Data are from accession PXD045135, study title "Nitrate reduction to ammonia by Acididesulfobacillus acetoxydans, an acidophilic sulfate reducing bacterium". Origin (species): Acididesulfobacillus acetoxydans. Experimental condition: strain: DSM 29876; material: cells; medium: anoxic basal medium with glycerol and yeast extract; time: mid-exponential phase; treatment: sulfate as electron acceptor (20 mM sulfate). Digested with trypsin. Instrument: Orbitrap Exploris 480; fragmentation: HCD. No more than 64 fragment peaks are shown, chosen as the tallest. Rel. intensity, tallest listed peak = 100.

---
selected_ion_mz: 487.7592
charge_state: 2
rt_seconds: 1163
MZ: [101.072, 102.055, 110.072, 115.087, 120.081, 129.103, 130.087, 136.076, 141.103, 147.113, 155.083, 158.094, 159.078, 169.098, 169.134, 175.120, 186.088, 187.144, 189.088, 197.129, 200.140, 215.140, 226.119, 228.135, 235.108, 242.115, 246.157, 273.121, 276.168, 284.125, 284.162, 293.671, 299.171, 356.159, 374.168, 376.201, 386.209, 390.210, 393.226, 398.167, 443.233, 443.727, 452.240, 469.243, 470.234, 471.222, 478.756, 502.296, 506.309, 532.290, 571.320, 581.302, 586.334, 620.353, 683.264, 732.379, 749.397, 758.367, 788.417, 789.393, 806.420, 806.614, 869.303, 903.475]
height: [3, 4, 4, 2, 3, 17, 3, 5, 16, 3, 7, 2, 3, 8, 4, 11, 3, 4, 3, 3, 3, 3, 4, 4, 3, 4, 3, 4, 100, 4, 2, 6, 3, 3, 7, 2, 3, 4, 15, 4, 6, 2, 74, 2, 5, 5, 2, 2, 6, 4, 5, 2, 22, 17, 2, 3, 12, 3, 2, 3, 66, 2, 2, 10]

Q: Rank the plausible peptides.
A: {"APGENIFAR": "99%"}

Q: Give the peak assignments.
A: 102.06 = imm(E); 120.08 = imm(F); 141.10 = a2; 155.08 = internal PG; 158.09 = y1-NH3; 169.10 = b2; 175.12 = y1; 200.14 = internal NI-CO; 226.12 = b3; 228.14 = internal NI; 246.16 = y2; 284.13 = internal PGE; 376.20 = y3-NH3; 393.23 = y3; 398.17 = internal PGEN; 443.23 = y8-H2O^2; 443.73 = y8-NH3^2; 452.24 = y8^2; 478.76 = precursor-H2O^2; 506.31 = y4; 620.35 = y5; 749.40 = y6; 789.39 = y7-NH3; 806.42 = y7; 903.48 = y8

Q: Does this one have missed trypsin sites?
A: Count: 0.